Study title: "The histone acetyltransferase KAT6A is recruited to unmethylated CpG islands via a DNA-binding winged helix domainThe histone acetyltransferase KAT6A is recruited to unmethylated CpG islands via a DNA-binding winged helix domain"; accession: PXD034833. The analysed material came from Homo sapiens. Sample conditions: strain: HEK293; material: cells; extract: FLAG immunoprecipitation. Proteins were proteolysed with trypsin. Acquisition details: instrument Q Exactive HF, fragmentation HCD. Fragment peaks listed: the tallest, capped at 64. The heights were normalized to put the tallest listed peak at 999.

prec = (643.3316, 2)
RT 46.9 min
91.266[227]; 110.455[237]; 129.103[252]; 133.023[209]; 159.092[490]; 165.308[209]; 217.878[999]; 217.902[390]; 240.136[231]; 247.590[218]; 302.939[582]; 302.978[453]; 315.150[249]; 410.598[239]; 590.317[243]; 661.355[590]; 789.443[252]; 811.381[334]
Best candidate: [-17.0265]-QAWQKADINTK [high]
Chemical formula: C57H88N16O18
Monoisotopic mass: 1284.6463 Da
Precursor mass error: +1.9 ppm
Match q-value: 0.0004
From protein: Large ribosomal subunit protein eL14 (RPL14, P50914)
Protein positions: 75-85
Organism: Homo sapiens
Measured neutral mass: 1284.649 Da
Peaks accounted for: y(1)-H2O = 129.103; W immonium = 159.092; y(5) = 590.317; y(6) = 661.355; y(7) = 789.443; b(7) = 811.381